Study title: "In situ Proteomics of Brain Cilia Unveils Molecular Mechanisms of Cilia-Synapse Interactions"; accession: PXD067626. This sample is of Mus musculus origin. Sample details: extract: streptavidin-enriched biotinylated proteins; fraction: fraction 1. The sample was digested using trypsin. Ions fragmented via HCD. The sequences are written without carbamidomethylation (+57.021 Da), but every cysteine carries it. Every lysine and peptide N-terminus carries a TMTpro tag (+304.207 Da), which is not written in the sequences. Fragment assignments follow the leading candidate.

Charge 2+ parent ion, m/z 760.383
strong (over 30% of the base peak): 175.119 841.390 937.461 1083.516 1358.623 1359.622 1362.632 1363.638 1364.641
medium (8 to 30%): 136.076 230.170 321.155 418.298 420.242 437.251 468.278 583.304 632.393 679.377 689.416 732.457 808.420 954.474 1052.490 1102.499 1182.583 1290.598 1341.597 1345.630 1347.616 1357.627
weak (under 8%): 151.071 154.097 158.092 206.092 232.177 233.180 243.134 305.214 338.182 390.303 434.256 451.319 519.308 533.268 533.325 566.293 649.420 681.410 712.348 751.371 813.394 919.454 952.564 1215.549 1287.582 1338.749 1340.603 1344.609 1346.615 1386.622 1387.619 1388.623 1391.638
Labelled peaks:
  175.119 y_1
  338.182 y_2
  437.251 y_3
  566.293 y_4
  679.377 y_5
  808.420 y_6
  937.461 y_7
  1052.490 y_8
  468.278 b_1
  583.304 b_2
  712.348 b_3
  841.390 b_4
  954.474 b_5
  1083.516 b_6
  1182.583 b_7
  158.092 y_1-NH3
  321.155 y_2-NH3
  919.454 y_7-H2O
  813.394 a_4
  751.371 precursor-H2O++
  136.076 immonium Y
  305.214 tag ion
Rank 1: YDEEIEVYR
P(correct): 0.99
Close rivals: none
Modifications: only the fixed ones
Cleavages seen: 8 of 8
Protein's organism: Mus musculus
Measured neutral mass: 1518.751 Da
Residues the ladder does not order: none